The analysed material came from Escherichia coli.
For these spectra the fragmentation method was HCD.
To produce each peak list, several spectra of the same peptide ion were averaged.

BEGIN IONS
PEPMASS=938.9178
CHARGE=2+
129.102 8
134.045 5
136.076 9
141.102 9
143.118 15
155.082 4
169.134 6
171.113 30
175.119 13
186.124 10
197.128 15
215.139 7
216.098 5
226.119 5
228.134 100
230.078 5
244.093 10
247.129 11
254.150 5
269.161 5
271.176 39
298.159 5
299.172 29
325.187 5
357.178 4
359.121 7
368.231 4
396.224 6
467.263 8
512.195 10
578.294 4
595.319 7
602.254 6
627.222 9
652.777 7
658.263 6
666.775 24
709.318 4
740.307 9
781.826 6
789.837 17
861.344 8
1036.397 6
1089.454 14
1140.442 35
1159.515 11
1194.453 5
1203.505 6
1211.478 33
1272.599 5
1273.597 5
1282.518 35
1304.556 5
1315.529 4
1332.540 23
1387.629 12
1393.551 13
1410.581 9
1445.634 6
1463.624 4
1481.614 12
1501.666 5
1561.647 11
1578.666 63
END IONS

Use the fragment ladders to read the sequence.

Precursor m/z 938.9178, charge 2+, neutral mass 1875.821 Da.

Take water plus a proton (19.018) as the start and read the y series from the C-terminus:
y1 134.045: +115.027 = D
y2 247.129: +113.084 = L/I
y? 627.222: +380.093 = an open gap
y? 740.307: +113.085 = L/I
y? 1140.442: +400.135 = an open gap
y? 1211.478: +71.036 = A
y? 1282.518: +71.040 = A
y? 1410.581: +128.063 = Q
y? 1481.614: +71.033 = A
y? 1578.666: +97.052 = P
MH+ minus the last y ion: 298.16 = an open gap

b series (read from the N-terminus; start 1.007, a proton):
b2 171.113: +170.106 = a gap that may be A + V, or G + L/I (this step gives no order)
b3 228.134: +57.021 = G
b4 299.172: +71.038 = A
b5 396.224: +97.052 = P
b6 467.263: +71.039 = A
b7 595.319: +128.056 = Q
b? 1387.629: +792.310 = an open gap
b? 1501.666: +114.037 = N
Mass difference, last b ion to MH+ minus H2O: 357.15 = an open gap

The complement of y 627.222 lies 137.02 from b 1387.629: D(+21.98)
The complement of y 247.129 lies 129.04 from b 1501.666: E

So far the sequence reads [gap 170.106]GAPAQAA[gap 400.135]LD[Cation:Na]NELD, with masses in place of the unread parts. Mass does not tell L from I, so L stands for either.

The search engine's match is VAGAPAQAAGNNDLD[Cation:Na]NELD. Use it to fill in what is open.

VA accounts for the 170.106 gap (calc. 170.106).
GNND accounts for the 400.135 gap (calc. 400.134).
Calculated mass 1875.821 Da; observed 1875.821 Da.

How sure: very high
Explained peaks: b3+ 228.13, y15+ 1578.67, a4+ 271.18, y10+ 1140.44, y12+ 1282.52, y11+ 1211.48, b2+ 171.11, b4+ 299.17, a2+ 143.12, y13-NH3+ 1393.55, y14+ 1481.61, b15+ 1387.63, y2+ 247.13, y15-NH3+ 1561.65, internal NE 244.09, y5+ 627.22, y13+ 1410.58, y6+ 740.31, b6+ 467.26, b7+ 595.32, b5+ 396.22, internal GAP 226.12, internal NE-CO 216.10, y11-NH3+ 1194.45, internal ND 230.08, b16+ 1501.67, y1+ 134.05, b7-NH3+ 578.29, internal NEL 357.18, a5+ 368.23